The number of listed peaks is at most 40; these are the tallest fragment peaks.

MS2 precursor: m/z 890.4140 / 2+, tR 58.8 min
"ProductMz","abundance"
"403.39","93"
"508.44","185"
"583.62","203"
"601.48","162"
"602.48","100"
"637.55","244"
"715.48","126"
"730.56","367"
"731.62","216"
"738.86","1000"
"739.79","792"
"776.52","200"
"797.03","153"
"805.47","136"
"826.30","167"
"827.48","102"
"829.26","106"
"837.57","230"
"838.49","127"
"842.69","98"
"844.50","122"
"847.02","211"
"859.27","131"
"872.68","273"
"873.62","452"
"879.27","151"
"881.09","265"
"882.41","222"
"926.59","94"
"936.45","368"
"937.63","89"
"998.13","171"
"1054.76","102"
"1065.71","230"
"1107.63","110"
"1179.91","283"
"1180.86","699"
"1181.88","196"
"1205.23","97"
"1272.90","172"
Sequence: STDPTVNEVEAEFWR (99%)
Modifications: none; Theoretical neutral mass: 1778.8111 Da; Precursor mass error: +1.3 ppm; Intensity explained: 34%; Bond coverage: 8 of 14; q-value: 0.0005; From protein: Jumonji, AT rich interactive domain protein 2 (Jarid2, Q9VT00); Organism: Drosophila melanogaster; Measured neutral mass: 1778.813 Da; Residues the ladder does not order: T2-D3, P4-V6, E10-A11, F13-R15
Assignments: 508.44 = y3 | 601.48 = b6 | 637.55 = y4 | 715.48 = b7 | 738.86 = y12++ | 837.57 = y6 | 838.49 = y6 iso1 | 844.50 = b8 | 847.02 = y14++ | 926.59 = b9-NH3 | 936.45 = y7 | 937.63 = y7 iso1 | 1065.71 = y8

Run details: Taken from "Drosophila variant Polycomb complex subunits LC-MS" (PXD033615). Species sampled: Drosophila melanogaster. Affinity purification mass spectrometry of crosslinked Polycomb complex subunits from Drosophila embryo nuclei was used to identify alternative PRC2 forms and variant PRC1 complexes. Tagged bait proteins were purified with BioTAP-XL tandem affinity purification or a split-tag approach that requires two subunits to be tagged at once. The sample: material: embryo nuclear extract; time: 12 to 24 h embryos; treatment: bait Ez and Jarid2 (split-tag); genotype: split-tag transgenic line; method: split-tag affinity purification. Protease for the digest: trypsin. Which fragmentation method? CID. Low-resolution MS/MS; allow 0.5 m/z on fragment masses.